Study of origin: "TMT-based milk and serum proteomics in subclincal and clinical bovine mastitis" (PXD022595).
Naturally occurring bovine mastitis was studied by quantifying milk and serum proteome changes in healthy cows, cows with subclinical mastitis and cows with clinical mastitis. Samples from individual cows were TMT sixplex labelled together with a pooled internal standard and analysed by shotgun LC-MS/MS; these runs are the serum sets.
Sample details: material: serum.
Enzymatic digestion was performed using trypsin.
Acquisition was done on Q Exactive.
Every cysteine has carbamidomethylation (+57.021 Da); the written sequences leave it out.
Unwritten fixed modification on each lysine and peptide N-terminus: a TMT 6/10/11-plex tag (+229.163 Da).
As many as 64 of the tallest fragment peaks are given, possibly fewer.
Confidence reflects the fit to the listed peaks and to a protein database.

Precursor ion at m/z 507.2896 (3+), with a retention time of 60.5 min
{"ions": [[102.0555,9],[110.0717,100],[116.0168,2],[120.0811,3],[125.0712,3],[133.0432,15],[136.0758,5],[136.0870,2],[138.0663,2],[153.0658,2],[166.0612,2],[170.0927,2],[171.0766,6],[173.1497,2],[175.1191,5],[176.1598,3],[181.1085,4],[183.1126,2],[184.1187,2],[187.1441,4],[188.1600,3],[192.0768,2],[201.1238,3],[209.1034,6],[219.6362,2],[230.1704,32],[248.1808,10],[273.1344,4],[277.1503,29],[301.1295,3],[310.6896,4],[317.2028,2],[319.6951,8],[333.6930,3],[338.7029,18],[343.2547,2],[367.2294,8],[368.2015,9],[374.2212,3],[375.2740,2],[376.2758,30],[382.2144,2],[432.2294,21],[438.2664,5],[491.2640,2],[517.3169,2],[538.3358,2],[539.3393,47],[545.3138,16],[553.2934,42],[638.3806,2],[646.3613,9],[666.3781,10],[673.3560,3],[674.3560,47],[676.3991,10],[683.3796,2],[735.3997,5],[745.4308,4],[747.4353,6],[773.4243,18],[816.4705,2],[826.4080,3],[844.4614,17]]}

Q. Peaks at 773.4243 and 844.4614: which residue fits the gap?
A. It works out to 71.0371, which fits alanine (A) (residue mass 71.0371).

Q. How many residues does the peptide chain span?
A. Peptide length = 9 residues.

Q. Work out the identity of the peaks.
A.
* 376.2758 = y1 +K
* 539.3393 = y2 +Y
* 676.3991 = y3 +H
* 338.7029 = y3^2+
* 747.4353 = y4 +A
* 374.2212 = y4^2+
* 317.2028 = b1 +S
* 432.2294 = b2 +D
* 545.3138 = b3 +L
* 674.3560 = b4 +E
* 773.4243 = b5 +V
* 844.4614 = b6 +A
* 491.2640 = b7^2+ +H
* 517.3169 = a3
* 646.3613 = a4
* 745.4308 = a5
* 816.4705 = a6
* 181.1085 = AH-CO internal
* 209.1034 = AH internal
* 273.1344 = HY-CO internal
* 301.1295 = HY internal
* 102.0555 = Imm-E
* 110.0717 = Imm-H
* 136.0758 = Imm-Y
* 230.1704 = cleaved tag

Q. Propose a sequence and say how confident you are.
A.
1. SDLEVAHYK - 99%

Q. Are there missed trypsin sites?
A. None present.